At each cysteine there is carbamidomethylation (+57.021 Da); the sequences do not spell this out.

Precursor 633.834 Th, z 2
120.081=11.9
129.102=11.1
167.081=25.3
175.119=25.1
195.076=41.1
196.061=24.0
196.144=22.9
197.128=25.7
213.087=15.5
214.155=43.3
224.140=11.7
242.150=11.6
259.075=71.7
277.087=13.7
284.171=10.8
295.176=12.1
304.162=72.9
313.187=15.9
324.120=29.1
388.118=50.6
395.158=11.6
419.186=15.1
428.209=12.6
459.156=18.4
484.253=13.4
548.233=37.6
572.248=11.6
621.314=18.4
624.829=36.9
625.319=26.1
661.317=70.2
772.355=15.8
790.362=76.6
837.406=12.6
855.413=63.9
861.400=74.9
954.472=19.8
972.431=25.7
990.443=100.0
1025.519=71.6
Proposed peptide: QIAVSFHAEHK
Confidence in the match: secure, 99%
Mods: none
Molecular formula: C57H87N17O16
Calculated monoisotopic mass: 1265.6517 Da
From protein: Rhoptry neck protein RON8 (RON8, S8F1T4)
Location: 665-675
Measured neutral mass: 1265.653 Da
Order not fixed by the main ion series: Q1-I2, S5-F6, A8-E9, H10-K11
Interpreted peaks:
1025.519  y9
855.413  y7
214.155  a2
624.829  precursor-18^2
625.319  precursor-17^2
954.472  y8
621.314  y5
313.187  b3
484.253  y4
428.209  y7^2
837.406  y7-18
295.176  b3-18
120.081  imm. F
224.140  b2-18
242.150  b2
129.102  y1-18
284.171  y2

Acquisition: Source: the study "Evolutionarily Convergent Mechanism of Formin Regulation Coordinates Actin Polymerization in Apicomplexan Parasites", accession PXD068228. The sample under study is from Toxoplasma gondii ME49. Sample conditions: strain: ME49; extract: in-gel tryptic digest. Proteolysis: trypsin. Instrument used: Orbitrap Eclipse.